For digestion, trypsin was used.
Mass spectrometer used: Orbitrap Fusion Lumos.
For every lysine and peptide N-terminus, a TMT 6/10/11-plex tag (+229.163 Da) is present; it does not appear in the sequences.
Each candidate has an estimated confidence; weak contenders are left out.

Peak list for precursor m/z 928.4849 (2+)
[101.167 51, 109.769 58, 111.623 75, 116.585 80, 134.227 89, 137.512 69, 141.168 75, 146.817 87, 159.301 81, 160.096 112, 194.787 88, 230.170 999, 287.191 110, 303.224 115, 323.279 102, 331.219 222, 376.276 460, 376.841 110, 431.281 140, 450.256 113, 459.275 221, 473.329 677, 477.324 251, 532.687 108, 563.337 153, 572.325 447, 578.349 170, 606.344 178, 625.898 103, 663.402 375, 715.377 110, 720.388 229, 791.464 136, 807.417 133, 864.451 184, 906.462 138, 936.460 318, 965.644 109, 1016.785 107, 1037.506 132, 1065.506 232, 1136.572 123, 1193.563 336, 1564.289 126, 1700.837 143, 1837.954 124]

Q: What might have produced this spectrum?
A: TQFNSEEQWTK - 99%

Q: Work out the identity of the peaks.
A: tag ion 230.170, y1 376.276, y3 663.402, b8 1193.563, b6 936.460, y2 477.324, b7 1065.506, b4 720.388, b1 331.219, b2 459.275, b3 606.344, a3 578.349, a2 431.281, y4 791.464, b5 807.417, a7 1037.506, y7 1136.572, a1 303.224

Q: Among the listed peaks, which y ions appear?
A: y1, y2, y3, y4 and y7.

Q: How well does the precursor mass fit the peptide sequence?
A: The calculated m/z comes out at 928.4832, for an error of +1.9 ppm.

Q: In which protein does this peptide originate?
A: Beclin-1 (LOC119877912, A0A8C0RAA1), residues 438 to 448.

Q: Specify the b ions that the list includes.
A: b1, b2, b3, b4, b5, b6, b7 and b8.